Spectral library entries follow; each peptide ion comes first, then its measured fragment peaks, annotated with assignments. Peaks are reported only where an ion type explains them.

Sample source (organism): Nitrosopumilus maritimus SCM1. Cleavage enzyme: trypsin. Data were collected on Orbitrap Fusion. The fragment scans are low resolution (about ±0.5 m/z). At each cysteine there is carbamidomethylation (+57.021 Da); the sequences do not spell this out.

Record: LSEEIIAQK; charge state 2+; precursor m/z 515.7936
129.12 (27) "y1-18"
147.14 (31) "y1"
173.16 (56) "a2"
183.16 (19) "b2-18"
201.12 (48) "b2"
257.22 (9) "y2-18"
258.19 (12) "y2-17"
275.22 (16) "y2"
312.17 (17) "b3-18"
328.22 (8) "y3-18"
330.17 (7) "b3"
346.24 (77) "y3"
441.22 (12) "b4-18"
459.32 (66) "y4"
460.32 (15) "y4 isotope"
506.81 (7) "precursor-18^2+"
544.29 (7) "a5"
572.43 (43) "y5"
573.35 (12) "y5 isotope"
683.41 (6) "y6-18"
701.45 (50) "y6"
702.45 (18) "y6 isotope"
812.48 (12) "y7-18"
830.49 (68) "y7"
899.50 (14) "y8-18"
917.54 (100) "y8"
918.51 (60) "y8 isotope"
Estimated probability: 99%

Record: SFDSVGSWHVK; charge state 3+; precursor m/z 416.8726
120.16 (48) "F immonium"
147.18 (18) "y1"
159.17 (32) "W immonium"
207.21 (100) "a2"
235.18 (11) "b2"
246.24 (7) "y2"
357.24 (6) "y6^2+"
383.29 (13) "y3"
569.40 (7) "y4"
656.41 (7) "y5"
713.44 (49) "y6"
714.42 (29) "y6 isotope"
812.47 (7) "y7"
Estimated probability: 99%

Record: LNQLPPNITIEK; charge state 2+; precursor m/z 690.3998
129.09 (7) "y1-18"
130.11 (10) "y1-17"
147.09 (12) "y1"
200.14 (4) "a2"
211.11 (8) "b2-17"
228.14 (18) "b2"
328.23 (5) "a3"
338.13 (3) "b3-18"
339.18 (6) "b3-17"
356.16 (39) "b3"
357.18 (7) "b3 isotope"
452.25 (6) "b4-17"
456.29 (14) "y8^2+"
469.37 (4) "b4"
490.32 (8) "y4"
814.57 (5) "y7"
911.54 (100) "y8"
1024.67 (12) "y9"
1135.69 (5) "y10-17"
Estimated probability: 99%

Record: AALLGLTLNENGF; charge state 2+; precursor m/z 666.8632
120.09 (46) "F immonium"
143.08 (14) "b2"
166.04 (36) "y1"
223.12 (36) "y2"
256.17 (100) "b3"
319.16 (9) "y3-18"
337.16 (16) "y3"
369.26 (21) "b4"
426.28 (49) "b5"
427.25 (11) "b5 isotope"
539.37 (21) "b6"
562.27 (14) "y5-18"
563.21 (42) "y5-17"
564.30 (14) "y5-17 isotope"
580.31 (11) "y5"
622.44 (18) "b7-18"
640.45 (19) "b7"
777.36 (23) "y7-17"
947.46 (15) "y9-17"
1167.64 (10) "b12"
Estimated probability: 99%